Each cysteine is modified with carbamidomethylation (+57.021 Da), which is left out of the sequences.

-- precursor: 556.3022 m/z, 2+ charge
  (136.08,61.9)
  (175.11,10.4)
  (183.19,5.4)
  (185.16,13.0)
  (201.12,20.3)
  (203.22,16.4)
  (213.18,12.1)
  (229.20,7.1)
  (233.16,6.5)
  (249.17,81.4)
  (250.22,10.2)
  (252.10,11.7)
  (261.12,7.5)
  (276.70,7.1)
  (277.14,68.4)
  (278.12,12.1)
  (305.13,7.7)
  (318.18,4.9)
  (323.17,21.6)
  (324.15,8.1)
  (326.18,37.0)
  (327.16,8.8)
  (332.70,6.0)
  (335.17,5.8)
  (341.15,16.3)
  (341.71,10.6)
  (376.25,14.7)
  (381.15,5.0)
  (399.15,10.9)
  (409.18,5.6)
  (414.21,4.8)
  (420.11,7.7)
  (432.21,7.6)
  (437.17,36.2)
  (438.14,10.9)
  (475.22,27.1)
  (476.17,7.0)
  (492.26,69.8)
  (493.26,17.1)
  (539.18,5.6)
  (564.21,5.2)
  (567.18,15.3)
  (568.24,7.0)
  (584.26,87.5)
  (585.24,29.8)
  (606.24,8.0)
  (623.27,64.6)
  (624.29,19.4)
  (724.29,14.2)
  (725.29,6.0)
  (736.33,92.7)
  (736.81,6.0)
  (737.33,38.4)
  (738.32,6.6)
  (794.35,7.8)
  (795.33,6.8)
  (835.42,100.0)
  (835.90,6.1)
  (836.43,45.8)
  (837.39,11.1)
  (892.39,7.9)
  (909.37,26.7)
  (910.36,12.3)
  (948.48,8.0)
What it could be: {"YLVLMPYGR": "firm"}
Modified residues: none
Chemical formula: C53H82N12O12S
Precursor mass error: +0.2 ppm
Intensity explained: 43%
Source protein: Ribonuclease, Rne/Rng family (Tery_0483, Q118Y5)
Location: 118-126
Organism: Trichodesmium erythraeum
Interpreted peaks: y1 (175.11), a2 (249.17), b2 (277.14), b3 (376.25), y4-17 or y8^2 (475.22), y4 (492.26), y4+i (493.26), y5-17 (606.24), y5 (623.27), y5+i (624.29), y6 (736.33), y7 (835.42), y8 (948.48)

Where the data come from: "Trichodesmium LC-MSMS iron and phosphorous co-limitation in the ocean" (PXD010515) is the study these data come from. Biological source: Trichodesmium erythraeum IMS101. Proteolysis: trypsin. Source instrument: Orbitrap Fusion. Fragment tolerance: 0.5 m/z.